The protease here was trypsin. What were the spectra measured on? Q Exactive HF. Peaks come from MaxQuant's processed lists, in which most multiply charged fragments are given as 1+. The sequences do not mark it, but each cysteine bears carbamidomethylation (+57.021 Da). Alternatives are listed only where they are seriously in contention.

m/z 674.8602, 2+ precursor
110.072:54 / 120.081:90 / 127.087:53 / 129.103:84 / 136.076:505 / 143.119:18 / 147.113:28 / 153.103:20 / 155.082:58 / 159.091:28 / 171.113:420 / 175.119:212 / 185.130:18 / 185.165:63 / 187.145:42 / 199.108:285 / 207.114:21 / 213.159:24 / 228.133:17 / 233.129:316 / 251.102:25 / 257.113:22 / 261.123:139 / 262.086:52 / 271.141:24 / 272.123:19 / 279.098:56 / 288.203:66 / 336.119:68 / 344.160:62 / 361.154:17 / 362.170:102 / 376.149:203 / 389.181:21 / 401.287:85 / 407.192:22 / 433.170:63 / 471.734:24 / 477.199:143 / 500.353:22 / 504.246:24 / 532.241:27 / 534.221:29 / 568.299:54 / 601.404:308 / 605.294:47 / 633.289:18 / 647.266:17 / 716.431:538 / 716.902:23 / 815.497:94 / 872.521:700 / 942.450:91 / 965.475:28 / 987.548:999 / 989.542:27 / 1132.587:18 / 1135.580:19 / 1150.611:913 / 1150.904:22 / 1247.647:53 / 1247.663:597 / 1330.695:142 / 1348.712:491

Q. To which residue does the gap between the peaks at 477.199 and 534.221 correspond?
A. Here the gap is 57.022, a match for glycine (G) with its residue mass of 57.021.

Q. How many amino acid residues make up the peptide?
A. 12 amino acid residues.

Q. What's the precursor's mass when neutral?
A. It is 1347.706 Da, since (m/z − 1.00728) × 2 gives that value.

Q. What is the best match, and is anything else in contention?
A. TPYDGVDTVLIR (0.99)

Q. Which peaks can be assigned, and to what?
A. {"immonium Y": 136.08, "a2": 171.11, "y1": 175.12, "int(VL-CO)": 185.17, "b2": 199.11, "int(VL)": 213.16, "int(PY-CO)": 233.13, "int(YD-CO)": 251.10, "int(PY)": 261.12, "int(DGV)": 272.12, "int(YD)": 279.10, "y2": 288.20, "int(YDG)": 336.12, "b3-H2O": 344.16, "b3": 362.17, "int(PYD)": 376.15, "y3": 401.29, "int(PYDG)": 433.17, "b4": 477.20, "y4": 500.35, "int(PYDGV)": 532.24, "b5": 534.22, "y5": 601.40, "a6": 605.29, "b6": 633.29, "int(PYDGVD)": 647.27, "y6": 716.43, "y7": 815.50, "y8": 872.52, "y9": 987.55, "y10": 1150.61, "y11": 1247.66, "parent": 1348.71}

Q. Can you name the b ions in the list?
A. b2, b3, b4, b5 and b6.

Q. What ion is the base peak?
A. m/z 987.548, ion y9, the last 9 residues (DGVDTVLIR), charge 1+.